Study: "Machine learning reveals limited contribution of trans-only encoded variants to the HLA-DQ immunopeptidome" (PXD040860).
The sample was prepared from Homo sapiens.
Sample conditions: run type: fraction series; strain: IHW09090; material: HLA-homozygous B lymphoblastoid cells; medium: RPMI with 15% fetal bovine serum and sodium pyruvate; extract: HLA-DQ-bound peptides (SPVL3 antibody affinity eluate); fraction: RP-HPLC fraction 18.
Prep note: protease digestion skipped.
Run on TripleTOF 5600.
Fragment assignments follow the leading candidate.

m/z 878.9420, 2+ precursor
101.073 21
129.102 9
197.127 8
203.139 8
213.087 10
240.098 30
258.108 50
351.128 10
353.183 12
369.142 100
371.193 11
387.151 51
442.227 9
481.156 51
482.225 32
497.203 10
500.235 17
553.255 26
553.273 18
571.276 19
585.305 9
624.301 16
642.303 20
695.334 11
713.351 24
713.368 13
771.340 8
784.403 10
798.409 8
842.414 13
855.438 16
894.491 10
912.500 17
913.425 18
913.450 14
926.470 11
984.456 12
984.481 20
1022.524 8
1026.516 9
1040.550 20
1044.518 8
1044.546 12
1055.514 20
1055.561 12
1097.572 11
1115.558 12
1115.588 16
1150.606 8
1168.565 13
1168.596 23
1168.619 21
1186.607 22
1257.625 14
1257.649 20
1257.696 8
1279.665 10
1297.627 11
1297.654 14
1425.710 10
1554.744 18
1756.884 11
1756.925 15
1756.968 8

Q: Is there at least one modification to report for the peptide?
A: No, there is none to report.

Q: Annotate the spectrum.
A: 203.14 y2 +LA, 1044.55 y9, 1115.56 y10 +A, 1186.61 y11 +A, 1257.65 y12 +A, 387.15 b3 +EEQ, 500.24 b4 +L, 571.28 b5 +A, 642.30 b6 +A, 713.35 b7 +A, 1040.55 b10 +KAQ, 1168.60 b11 +Q, 1297.63 b12 +E, 1425.71 b13 +Q, 1554.74 b14 +E, 442.23 y4-18, 1026.52 y9-18, 1097.57 y10-18, 585.31 y11-17^2, 369.14 b3-18, 482.23 b4-18, 553.26 b5-18, 624.30 b6-18, 695.33 b7-18, 1022.52 b10-18, 1150.61 b11-18, 240.10 internal EQ-18, 258.11 internal EQ, 353.18 internal EQL-18, 371.19 internal EQL

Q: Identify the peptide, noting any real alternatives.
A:
1. EEQLAAAKAQQEQELA (95%)